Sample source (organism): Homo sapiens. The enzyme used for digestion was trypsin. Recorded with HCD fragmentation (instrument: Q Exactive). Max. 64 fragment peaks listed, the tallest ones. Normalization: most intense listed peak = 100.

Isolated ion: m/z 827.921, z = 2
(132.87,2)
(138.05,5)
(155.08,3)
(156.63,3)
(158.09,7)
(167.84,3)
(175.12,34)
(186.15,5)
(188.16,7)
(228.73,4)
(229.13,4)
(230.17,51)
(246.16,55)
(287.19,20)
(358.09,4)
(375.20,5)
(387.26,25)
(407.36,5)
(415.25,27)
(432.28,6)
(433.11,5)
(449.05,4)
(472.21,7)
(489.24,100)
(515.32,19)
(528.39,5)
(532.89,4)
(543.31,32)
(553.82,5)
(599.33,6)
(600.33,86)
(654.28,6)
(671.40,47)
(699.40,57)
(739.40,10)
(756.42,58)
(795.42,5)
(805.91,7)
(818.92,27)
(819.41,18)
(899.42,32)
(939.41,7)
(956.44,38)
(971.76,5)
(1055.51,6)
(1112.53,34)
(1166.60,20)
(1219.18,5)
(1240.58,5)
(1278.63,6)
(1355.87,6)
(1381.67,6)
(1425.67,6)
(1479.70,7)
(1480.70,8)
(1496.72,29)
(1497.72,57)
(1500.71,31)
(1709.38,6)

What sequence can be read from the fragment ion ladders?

Neutral precursor mass: 1653.827 Da, from m/z 827.921 at charge 2+.

Starting from water plus a proton (19.018), the y series reads from the C-terminus:
y1 175.12: +156.10 = R
y2 246.16: +71.04 = A
y3 375.20: +129.04 = E
y4 489.24: +114.04 = N
y(n) 899.42: +410.18 = an unassigned stretch
y(n) 956.44: +57.02 = G
y(n) 1055.51: +99.07 = V
y(n) 1112.53: +57.02 = G
y(n) 1240.58: +128.05 = Q
Mass difference, last y ion to MH+: 414.25 = a gap consistent with A + N, or G + Q, after taking off the terminal +229.16

b-ion series, N-terminus onward, starting at 1.007 (a proton):
b1 287.19: +286.18 = G with the terminal +229.16
b2 415.25: +128.06 = Q
b3 543.31: +128.06 = Q
b4 600.33: +57.02 = G
b5 699.40: +99.07 = V
b6 756.42: +57.02 = G
b(n) 1166.60: +410.18 = an unassigned stretch

So far the sequence reads [+229.1629]-GQQGVG{410.18}NEAR, with masses in place of the unread parts.

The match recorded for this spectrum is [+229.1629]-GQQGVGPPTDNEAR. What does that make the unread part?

410.18 Da is PPTD, whose residues add up to 410.180.
Calculated mass 1653.827 Da; observed 1653.827 Da.

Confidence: near certain
Peaks accounted for: 155.08 [internal-GP]; 158.09 [y1-NH3]; 175.12 [y1]; 229.13 [y2-NH3]; 230.17 [intact tag]; 246.16 [y2]; 287.19 [b1]; 375.20 [y3]; 387.26 [a2]; 415.25 [b2]; 472.21 [y4-NH3]; 489.24 [y4]; 515.32 [a3]; 543.31 [b3]; 600.33 [b4]; 654.28 [internal-PPTDNE]; 671.40 [a5]; 699.40 [b5]; 739.40 [b6-NH3]; 756.42 [b6]; 818.92 [precursor-H2O^2]; 819.41 [precursor-NH3^2]; 899.42 [y8]; 939.41 [y9-NH3]; 956.44 [y9]; 1055.51 [y10]; 1112.53 [y11]; 1166.60 [b10]; 1240.58 [y12]